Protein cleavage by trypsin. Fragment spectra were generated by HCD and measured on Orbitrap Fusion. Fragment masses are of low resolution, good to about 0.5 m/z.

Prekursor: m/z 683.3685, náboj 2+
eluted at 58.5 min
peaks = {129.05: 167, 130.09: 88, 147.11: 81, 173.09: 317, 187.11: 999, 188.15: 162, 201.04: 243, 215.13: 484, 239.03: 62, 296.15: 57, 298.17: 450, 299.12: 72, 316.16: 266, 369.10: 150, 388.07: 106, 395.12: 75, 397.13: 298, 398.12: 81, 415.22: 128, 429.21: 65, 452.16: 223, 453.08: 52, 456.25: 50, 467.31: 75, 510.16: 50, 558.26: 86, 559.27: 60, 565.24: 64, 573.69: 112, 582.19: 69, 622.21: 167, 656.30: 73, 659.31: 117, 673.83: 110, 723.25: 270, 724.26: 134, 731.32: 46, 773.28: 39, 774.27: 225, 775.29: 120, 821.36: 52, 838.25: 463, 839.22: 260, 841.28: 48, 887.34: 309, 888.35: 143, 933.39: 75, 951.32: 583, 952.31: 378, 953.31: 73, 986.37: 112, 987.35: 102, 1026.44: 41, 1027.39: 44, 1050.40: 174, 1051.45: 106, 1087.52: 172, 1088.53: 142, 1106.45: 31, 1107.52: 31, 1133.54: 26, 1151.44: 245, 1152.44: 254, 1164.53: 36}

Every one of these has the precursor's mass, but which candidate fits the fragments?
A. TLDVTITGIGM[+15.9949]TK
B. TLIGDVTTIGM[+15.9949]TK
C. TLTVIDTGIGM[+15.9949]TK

The answer is C, TLTVIDTGIGM[+15.9949]TK.

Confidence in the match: 0.99
What each peak is: 129.05: y1-H2O, 147.11: y1, 187.11: a2, 215.13: b2, 298.17: b3-H2O, 316.16: b3, 395.12: y3, 397.13: b4-H2O, 398.12: b4-H2O isotope, 415.22: b4, 452.16: y4, 453.08: y4 isotope, 467.31: y9-H2O 2+, 510.16: b5-H2O, 565.24: y5, 622.21: y6, 723.25: y7, 724.26: y7 isotope, 773.28: a8, 821.36: y8-NH3, 838.25: y8, 839.22: y8 isotope, 933.39: y9-H2O, 951.32: y9, 952.31: y9 isotope, 1050.40: y10, 1051.45: y10 isotope, 1133.54: y11-H2O, 1151.44: y11